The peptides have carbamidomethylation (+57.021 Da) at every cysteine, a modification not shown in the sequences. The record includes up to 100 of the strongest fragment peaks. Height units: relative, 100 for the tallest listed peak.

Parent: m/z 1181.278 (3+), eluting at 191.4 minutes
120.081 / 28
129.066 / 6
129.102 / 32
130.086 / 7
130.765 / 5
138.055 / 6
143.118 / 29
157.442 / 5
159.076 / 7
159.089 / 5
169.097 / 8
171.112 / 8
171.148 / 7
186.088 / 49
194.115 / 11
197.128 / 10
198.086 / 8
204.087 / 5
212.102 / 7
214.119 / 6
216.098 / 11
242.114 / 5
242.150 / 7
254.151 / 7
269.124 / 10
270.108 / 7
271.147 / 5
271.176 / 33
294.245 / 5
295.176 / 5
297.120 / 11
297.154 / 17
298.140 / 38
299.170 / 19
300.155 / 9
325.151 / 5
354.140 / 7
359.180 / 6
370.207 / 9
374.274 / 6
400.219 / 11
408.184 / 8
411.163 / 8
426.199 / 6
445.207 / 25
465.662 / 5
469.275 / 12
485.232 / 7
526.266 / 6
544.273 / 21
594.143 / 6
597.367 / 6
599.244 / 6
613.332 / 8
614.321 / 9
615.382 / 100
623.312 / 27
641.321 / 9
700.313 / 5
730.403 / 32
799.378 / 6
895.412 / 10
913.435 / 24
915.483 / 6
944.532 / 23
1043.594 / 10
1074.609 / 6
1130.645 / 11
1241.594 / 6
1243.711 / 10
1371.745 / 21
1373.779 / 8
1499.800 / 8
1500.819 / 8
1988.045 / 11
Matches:
1. GAGLEGGVTGNPAEFVVNTSNAGAGALSVTIDGPSKVK | 0.90
Monoisotopic mass: 3540.8060 Da | Protein's organism: Homo sapiens | Measured neutral mass: 3540.812 Da | Order not shown by the fragments: G1-A2, E5-G6, G7-V8, T9-N11, P12-A26, T30-I31, G33-S35, K36-K38
Annotated peaks:
615.382  y6
186.088  b3
298.140  int PAE
271.176  y5-NH3++
129.102  y1-H2O
730.403  y7
143.118  int GL-CO
120.081  F immonium
623.312  b8-H2O
445.207  int PAEF
913.435  b11
944.532  y9
544.273  int PAEFV
299.170  b4
1130.645  y11
216.098  int NT
1043.594  y10
895.412  b11-H2O
269.124  int GNP
1243.711  y12
641.321  b8
370.207  int GPSK
300.155  int GLE
613.332  a8
169.097  int PA
198.086  int NT-H2O
171.112  int GL
485.232  b6
270.108  int DGP
212.102  int NP
242.150  int AGL
130.086  y1-NH3
159.076  int TG
597.367  y6-H2O
374.274  y3
129.066  b2
214.119  int VN
242.114  int GPS

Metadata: Source species: Homo sapiens. The sample: material: peripheral blood mononuclear cells; treatment: inflammatory stimulation plus dexamethasone; extract: nuclear proteins; method: Q Exactive LC-MS/MS. Fragment ions were generated by HCD.